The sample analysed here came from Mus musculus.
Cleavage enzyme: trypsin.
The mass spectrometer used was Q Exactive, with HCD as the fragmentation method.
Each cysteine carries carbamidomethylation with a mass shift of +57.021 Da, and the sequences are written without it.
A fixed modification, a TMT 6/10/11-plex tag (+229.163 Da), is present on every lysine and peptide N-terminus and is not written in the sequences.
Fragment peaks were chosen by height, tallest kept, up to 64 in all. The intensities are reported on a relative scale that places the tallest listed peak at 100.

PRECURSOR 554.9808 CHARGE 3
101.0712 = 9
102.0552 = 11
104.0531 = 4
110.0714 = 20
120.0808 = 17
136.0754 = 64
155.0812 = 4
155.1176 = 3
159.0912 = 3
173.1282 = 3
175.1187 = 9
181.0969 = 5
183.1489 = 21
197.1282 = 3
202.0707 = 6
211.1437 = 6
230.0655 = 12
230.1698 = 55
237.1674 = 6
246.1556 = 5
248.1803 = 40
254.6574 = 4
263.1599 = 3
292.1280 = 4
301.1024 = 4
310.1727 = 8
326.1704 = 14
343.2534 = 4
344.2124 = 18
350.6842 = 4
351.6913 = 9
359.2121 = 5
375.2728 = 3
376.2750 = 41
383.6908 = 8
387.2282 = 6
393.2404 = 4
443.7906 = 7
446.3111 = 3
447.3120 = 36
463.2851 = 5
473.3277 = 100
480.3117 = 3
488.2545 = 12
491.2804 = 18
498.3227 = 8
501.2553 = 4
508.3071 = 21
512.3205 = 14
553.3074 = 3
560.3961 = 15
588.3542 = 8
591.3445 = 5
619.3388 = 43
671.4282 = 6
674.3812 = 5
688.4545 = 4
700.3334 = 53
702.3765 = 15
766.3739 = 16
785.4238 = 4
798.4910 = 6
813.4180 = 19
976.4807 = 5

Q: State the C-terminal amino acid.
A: Lysine, written K.

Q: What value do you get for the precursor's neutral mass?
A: Subtract 1.00728 from the m/z and multiply the result by 3: 1661.921 Da.

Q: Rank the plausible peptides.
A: {"NFQM(ox)VPLDPK": "99%"}

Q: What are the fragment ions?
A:
473.3277,y2
230.1698,cleaved tag
619.3388,b3
376.2750,y1
491.2804,b2
344.2124,b1
120.0808,immonium F
766.3739,b4
702.3765,b4-CH4SO
326.1704,int PLD
101.0712,immonium Q
588.3542,y3
798.4910,y5
237.1674,y2^2+
463.2851,a2
591.3445,a3
104.0531,immonium M

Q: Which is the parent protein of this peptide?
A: Thrombospondin-2 (Thbs2, Q03350), residues 961 to 970.

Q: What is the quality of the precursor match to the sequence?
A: Referenced to the computed m/z of 554.9812, the error is -0.7 ppm.

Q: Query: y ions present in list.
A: y1, y2, y3 and y5.